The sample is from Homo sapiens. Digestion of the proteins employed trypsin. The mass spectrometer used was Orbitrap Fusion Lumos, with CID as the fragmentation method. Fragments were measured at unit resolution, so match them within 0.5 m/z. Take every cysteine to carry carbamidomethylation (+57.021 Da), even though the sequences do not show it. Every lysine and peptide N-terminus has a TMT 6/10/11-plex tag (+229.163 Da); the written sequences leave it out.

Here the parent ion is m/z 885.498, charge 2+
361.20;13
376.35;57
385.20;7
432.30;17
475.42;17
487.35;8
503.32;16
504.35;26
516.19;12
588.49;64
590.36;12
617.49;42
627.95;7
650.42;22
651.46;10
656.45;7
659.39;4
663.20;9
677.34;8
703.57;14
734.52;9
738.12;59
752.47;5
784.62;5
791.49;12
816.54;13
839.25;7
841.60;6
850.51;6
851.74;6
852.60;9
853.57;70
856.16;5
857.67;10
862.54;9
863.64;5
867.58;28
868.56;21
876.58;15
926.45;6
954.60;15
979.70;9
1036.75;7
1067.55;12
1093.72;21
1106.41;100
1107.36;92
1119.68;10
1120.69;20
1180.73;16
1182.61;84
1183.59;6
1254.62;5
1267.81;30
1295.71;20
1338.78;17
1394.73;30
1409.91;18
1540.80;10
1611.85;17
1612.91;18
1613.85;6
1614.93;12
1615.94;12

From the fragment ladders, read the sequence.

The precursor's neutral mass is 1768.981 Da, given m/z 885.498 and charge 2+.

From the C-terminus, the y series, with water plus one proton (19.018) as its origin:
y1 376.35: +357.33 = K(+229.16)
y2 475.42: +99.07 = V
y3 588.49: +113.07 = L/I
y4 703.57: +115.08 = D
y5 816.54: +112.97 = L/I
y6 979.70: +163.16 = Y
y7 1036.75: +57.05 = G
y8 1093.72: +56.97 = G
y9 1180.73: +87.01 = S
y10 1267.81: +87.08 = S
y11 1338.78: +70.97 = A
y12 1409.91: +71.13 = A
What is left from the last y ion to MH+: 360.08 = M with the terminal +229.16

We read the b series from the N-terminus, starting from a proton (1.007):
b1 361.20: +360.19 = M with the terminal +229.16
b2 432.30: +71.10 = A
b3 503.32: +71.02 = A
b4 590.36: +87.04 = S
b5 677.34: +86.98 = S
b6 734.52: +57.18 = G
b7 791.49: +56.97 = G
b8 954.60: +163.11 = Y
b9 1067.55: +112.95 = L/I
b10 1182.61: +115.06 = D
b11 1295.71: +113.10 = L/I
b12 1394.73: +99.02 = V
Step from the last b ion to MH+ less water: 357.25 = K(+229.16)

Matched peptide: MAASSGGYLDIVK. Calculated mass: 1768.980 Da. These steps cannot tell L from I.

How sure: very strong, 99%
Ions assigned: {"b1+": 361.20, "y1+": 376.35, "b2+": 432.30, "y2+": 475.42, "b3+": 503.32, "y3+": 588.49, "b4+": 590.36, "b5-H2O+": 659.39, "b5+": 677.34, "y4+": 703.57, "b6+": 734.52, "b7+": 791.49, "y5+": 816.54, "parent-H2O++": 876.58, "a8+": 926.45, "b8+": 954.60, "y6+": 979.70, "y7+": 1036.75, "b9+": 1067.55, "y8+": 1093.72, "y9+": 1180.73, "b10+": 1182.61, "b10+ M+1": 1183.59, "y10+": 1267.81, "b11+": 1295.71, "y11+": 1338.78, "b12+": 1394.73, "y12+": 1409.91}